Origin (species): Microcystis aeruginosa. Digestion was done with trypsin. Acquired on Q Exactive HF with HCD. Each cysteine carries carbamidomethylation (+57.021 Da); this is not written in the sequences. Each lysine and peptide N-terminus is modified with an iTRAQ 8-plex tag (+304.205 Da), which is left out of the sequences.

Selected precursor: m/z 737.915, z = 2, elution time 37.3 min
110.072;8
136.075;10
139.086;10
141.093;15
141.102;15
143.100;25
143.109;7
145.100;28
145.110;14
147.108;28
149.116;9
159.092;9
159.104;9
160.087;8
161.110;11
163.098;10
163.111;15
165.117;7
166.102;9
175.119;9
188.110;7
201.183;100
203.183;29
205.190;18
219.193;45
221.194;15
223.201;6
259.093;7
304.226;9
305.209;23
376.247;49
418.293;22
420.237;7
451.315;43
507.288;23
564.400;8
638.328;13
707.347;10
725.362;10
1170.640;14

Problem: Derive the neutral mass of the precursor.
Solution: Neutral mass: 1473.815 Da; formula: (m/z − 1.00728) × 2.

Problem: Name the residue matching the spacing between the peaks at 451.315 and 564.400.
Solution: Delta = 113.085; match: leucine or isoleucine (L/I) (residue mass 113.084).

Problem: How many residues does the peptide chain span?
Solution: 7 amino acid residues.

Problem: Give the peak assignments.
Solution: immonium W (159.092); intact tag (305.209); b1 (376.247); y1 (451.315); b2 (507.288); y2 (564.400); b3 (638.328); b4-18 (707.347); b4 (725.362)

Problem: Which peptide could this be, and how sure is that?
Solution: AMMSWLK, probable

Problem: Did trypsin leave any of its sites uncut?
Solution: Missed cleavages: none.

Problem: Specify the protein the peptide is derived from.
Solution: Ketol-acid reductoisomerase (NADP(+)) (ilvC, B0JRP2), residues 323 to 329.